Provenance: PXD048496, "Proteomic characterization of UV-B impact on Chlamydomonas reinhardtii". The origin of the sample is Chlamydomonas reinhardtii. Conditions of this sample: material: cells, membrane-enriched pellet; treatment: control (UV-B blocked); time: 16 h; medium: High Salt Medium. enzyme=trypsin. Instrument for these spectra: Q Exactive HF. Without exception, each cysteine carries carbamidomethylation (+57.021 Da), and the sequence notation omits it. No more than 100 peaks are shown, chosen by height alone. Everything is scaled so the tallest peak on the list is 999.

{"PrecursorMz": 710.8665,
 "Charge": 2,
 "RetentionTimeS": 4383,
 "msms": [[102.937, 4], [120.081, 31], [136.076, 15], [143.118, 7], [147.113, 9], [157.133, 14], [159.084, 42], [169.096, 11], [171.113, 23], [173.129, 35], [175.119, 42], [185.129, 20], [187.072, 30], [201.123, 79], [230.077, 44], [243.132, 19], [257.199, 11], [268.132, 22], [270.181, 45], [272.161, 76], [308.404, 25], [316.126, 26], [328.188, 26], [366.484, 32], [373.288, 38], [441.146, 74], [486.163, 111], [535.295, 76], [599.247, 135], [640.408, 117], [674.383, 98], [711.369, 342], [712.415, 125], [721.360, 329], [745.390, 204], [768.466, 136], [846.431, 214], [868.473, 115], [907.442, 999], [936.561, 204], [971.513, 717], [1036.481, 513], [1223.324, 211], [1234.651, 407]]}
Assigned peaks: 120.081 is immonium F, 157.133 is internal LA-CO, 173.129 is a2, 175.119 is y1, 185.129 is internal LA, 187.072 is internal GE, 201.123 is b2, 243.132 is internal LE, 272.161 is b3, 316.126 is internal EW, 535.295 is y4, 721.360 is y6, 907.442 is y7, 1036.481 is y8
Sequences that fit:
* SLALEWGEFNVR (99%)
Modifications: none | Monoisotopic mass: 1419.7147 Da | Matched intensity: 39% | Backbone bonds with an ion: 7 of 11 | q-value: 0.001 | From protein: 2,4-dienoyl-CoA reductase [(3E)-enoyl-CoA-producing] (CHLRE_17g731850v5, A0A2K3CR15) | Taxon: Chlamydomonas reinhardtii | Measured neutral mass: 1419.718 Da | Order not shown by the fragments: S1-L2, G7-E8, F9-V11